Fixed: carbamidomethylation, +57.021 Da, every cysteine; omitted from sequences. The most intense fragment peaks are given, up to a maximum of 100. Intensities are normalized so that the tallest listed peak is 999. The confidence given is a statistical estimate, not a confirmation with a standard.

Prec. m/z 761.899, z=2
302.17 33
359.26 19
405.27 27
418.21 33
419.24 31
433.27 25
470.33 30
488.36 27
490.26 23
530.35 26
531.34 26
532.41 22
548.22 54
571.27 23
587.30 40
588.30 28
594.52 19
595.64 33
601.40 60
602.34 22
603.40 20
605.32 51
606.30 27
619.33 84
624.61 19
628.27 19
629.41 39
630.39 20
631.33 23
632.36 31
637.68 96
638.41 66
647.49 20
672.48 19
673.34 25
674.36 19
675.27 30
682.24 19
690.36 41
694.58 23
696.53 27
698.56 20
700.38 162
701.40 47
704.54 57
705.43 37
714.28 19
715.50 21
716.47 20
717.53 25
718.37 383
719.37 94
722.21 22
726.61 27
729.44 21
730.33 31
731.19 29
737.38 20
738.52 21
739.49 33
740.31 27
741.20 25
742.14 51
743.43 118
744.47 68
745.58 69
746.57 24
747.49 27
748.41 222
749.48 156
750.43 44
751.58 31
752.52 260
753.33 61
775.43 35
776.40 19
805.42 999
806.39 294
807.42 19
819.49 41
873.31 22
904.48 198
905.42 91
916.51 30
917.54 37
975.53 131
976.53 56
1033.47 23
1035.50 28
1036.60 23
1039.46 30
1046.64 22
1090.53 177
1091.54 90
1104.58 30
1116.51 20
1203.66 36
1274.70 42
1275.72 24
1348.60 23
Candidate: FTALDAVGPYEALR
Estimated probability: 0.99
Also possible: none
Mods: none | Elemental formula: C70H107N17O21 | Matched intensity: 59% | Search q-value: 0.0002 | Species: Ceratopteris richardii | Observed mass: 1521.783 Da | Residues the ladder does not order: F1-T2, P9-Y10, A12-L13
Peaks accounted for: b3-H2O at 302.17 | y3 at 359.26 | a4 at 405.27 | b4 at 433.27 | y4-H2O at 470.33 | b5-H2O at 530.35 | b5 at 548.22 | b6 at 619.33 | y12^2 at 637.68 | a7 at 690.36 | b7-H2O at 700.38 | b7-H2O M+1 at 701.40 | b7 at 718.37 | b7 M+1 at 719.37 | y6 at 748.41 | b8 at 775.43 | b8 M+1 at 776.40 | y7 at 805.42 | y7 M+1 at 806.39 | y8 at 904.48 | y8 M+1 at 905.42 | y9 at 975.53 | y9 M+1 at 976.53 | b10 at 1035.50 | b10 M+1 at 1036.60 | y10 at 1090.53 | y10 M+1 at 1091.54 | y11 at 1203.66 | y12 at 1274.70 | y12 M+1 at 1275.72 | b13 at 1348.60

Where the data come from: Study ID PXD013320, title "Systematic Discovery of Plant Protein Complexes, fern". The sample was sourced from Ceratopteris richardii. Sample conditions: run type: fraction series; material: frond extract; extract: native extract, size exclusion chromatography. Peptides were produced with trypsin as the protease. Source instrument: Orbitrap Fusion. The fragment scans are low resolution (about ±0.5 m/z).